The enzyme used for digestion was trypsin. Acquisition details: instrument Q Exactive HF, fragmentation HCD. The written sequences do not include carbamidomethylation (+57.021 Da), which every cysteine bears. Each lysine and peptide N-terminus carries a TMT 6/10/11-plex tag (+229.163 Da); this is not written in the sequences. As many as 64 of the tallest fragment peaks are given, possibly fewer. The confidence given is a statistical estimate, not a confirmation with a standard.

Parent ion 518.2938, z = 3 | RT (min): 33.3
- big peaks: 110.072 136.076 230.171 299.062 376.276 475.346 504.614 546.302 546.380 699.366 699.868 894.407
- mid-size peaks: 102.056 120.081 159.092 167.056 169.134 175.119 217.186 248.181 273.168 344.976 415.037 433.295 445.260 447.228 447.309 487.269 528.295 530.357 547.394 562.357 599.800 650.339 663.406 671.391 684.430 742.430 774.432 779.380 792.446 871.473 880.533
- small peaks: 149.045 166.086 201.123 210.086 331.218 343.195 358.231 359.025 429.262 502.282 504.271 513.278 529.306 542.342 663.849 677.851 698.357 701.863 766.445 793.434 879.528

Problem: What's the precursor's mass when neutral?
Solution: Take the m/z, subtract 1.00728, multiply what remains by 3, and you get 1551.860 Da.

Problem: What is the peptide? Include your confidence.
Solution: QEYEDIAVK (99%)

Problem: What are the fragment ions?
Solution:
imm E 102.056
imm Y 136.076
tag ion 230.171
b1 358.231
y1 376.276
y2 475.346
b2 487.269
y3 546.380
b3 650.339
b4 779.380
b5 894.407

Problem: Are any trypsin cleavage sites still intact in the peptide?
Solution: No.

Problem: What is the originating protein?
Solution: UDP-N-acetylglucosamine--peptide N-acetylglucosaminyltransferase 110 kDa subunit (Ogt, P56558), residues 964 to 972.

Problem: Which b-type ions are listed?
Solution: b1, b2, b3, b4 and b5.